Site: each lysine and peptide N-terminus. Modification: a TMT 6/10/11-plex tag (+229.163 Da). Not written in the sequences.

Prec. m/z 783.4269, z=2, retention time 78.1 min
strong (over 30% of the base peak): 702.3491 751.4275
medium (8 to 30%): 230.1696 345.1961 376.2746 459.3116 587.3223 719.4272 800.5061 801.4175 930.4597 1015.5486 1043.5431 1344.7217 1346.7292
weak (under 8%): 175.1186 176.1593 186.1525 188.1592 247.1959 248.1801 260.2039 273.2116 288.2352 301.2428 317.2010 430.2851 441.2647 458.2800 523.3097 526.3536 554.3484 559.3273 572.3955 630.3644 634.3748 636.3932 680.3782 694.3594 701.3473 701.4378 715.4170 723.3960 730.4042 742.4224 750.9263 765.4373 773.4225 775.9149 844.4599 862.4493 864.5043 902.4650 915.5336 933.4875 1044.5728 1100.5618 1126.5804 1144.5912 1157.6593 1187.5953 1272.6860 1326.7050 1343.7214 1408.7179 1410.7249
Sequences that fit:
* DIEDVEIM[Oxidation]K (firm, 99%)
Modifications: oxidation on M8; Elemental formula: C62[13C]8H118N12[15N]2O23S; Bonds covered: 8 of 8; Organism: Drosophila melanogaster; Order not fixed by the main ion series: none
Peak identities:
376.27  y1
523.31  y2
636.39  y3
765.44  y4
864.50  y5
345.20  b1
458.28  b2
587.32  b3
702.35  b4
801.42  b5
930.46  b6
1043.54  b7
459.31  y2-CH4SO
572.40  y3-CH4SO
701.44  y4-CH4SO
800.51  y5-CH4SO
915.53  y6-CH4SO
1044.57  y7-CH4SO
1157.66  y8-CH4SO
1126.58  b8-CH4SO
317.20  a1
430.29  a2
559.33  a3
773.42  a5
902.47  a6
1015.55  a7
751.43  precursor-CH4SO++
230.17  cleaved tag

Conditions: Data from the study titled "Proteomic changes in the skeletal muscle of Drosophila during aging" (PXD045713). Species: Drosophila melanogaster. Sample conditions: run type: fraction series; strain: w1118; material: thorax (skeletal muscle), male; mixed conditions: age 1 week and 8 weeks; fraction: 3. Protein digestion was performed with trypsin. Spectra from Orbitrap Fusion, fragmentation method HCD.